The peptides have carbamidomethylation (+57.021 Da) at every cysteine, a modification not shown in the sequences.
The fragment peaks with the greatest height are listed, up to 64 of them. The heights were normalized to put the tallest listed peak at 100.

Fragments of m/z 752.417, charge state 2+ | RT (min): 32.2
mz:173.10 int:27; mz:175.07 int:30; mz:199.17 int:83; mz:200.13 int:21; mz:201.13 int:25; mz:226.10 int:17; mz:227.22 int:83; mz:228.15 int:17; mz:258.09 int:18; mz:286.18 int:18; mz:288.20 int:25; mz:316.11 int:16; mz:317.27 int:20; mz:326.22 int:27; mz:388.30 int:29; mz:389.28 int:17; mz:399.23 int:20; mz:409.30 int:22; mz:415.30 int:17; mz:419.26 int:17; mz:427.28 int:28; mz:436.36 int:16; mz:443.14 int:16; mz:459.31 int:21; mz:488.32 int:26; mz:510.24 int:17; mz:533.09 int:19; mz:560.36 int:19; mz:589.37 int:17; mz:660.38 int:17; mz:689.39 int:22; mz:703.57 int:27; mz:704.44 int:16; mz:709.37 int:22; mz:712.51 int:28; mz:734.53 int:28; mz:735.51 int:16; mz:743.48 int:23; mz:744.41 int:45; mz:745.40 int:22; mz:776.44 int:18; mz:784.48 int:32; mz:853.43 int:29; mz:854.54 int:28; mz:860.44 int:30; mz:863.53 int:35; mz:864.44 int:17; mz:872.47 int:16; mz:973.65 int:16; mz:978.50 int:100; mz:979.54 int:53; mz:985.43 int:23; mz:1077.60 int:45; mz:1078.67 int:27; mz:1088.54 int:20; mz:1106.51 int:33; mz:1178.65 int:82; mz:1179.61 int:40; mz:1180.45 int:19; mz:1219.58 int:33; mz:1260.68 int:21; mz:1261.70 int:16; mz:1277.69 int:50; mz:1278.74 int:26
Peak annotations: 978.50 (y10); 227.22 (b2); 199.17 (a2); 1178.65 (y12); 979.54 (y10 isotope); 1277.69 (y13); 1077.60 (y11); 1179.61 (y12 isotope); 863.53 (y9); 388.30 (y4); 427.28 (b4); 326.22 (b3); 1078.67 (y11 isotope); 1278.74 (y13 isotope); 743.48 (prec-H2O²⁺); 409.30 (b4-H2O); 689.39 (y7); 459.31 (y5); 1260.68 (y13-NH3); 317.27 (y3); 560.36 (y6); 776.44 (y8); 864.44 (y9 isotope); 1261.70 (y13-NH3 isotope)
Ranking: {"LIVTVDSSETAAGIK": "99%"}
Formula: C65H114N16O24; Monoisotopic mass: 1502.8192 Da; Bond coverage: 11 of 14; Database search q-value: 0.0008

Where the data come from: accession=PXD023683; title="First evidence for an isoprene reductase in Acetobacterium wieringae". Sample conditions: organism: enrichment culture (Acetobacterium wieringae and Comamonas sp.); material: cells; medium: H2/bicarbonate minimal medium; treatment: isoprene; time: 10 days. Proteins were cut into peptides with trypsin. MS/MS on Orbitrap Fusion Lumos, fragmentation by HCD. MS2 resolution: low (0.5 m/z tolerance).